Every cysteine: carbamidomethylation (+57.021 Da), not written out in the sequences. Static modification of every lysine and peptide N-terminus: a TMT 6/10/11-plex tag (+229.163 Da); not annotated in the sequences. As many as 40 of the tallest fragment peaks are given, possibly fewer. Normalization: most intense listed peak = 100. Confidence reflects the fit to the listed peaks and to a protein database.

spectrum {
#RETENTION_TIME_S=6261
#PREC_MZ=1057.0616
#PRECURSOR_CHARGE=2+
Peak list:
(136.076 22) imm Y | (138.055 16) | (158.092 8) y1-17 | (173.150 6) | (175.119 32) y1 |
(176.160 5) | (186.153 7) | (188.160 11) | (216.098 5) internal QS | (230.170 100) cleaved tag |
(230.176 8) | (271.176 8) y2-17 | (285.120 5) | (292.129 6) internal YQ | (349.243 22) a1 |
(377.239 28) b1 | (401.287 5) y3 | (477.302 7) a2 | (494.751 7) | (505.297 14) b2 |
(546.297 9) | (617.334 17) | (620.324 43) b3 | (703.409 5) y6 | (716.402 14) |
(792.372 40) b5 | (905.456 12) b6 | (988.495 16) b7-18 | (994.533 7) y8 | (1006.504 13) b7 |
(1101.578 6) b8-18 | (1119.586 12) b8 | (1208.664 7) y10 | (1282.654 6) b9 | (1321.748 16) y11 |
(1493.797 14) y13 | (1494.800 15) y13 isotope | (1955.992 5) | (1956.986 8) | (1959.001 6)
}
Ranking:
1) FQDGDLTLYQSNTILR	99%
Mods: only the fixed ones | Molecular formula: C91[13C]4H150N23[15N]O30 | Precursor mass error: +1.5 ppm | Intensity explained: 79% | Bond coverage: 11 of 15 | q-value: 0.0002 | Taxon: Homo sapiens | Precursor neutral mass: 2112.109 Da | Residues whose order the peaks leave open: G4-D5, S11-T13

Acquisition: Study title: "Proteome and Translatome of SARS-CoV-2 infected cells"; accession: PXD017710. Derived from Homo sapiens. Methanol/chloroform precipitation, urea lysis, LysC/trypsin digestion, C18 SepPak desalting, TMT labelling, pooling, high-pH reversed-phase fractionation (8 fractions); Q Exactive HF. Sample details: run type: fraction series; material: cells; fraction: 5. Enzyme: trypsin. The instrument was Q Exactive HF, and the fragmentation method was HCD.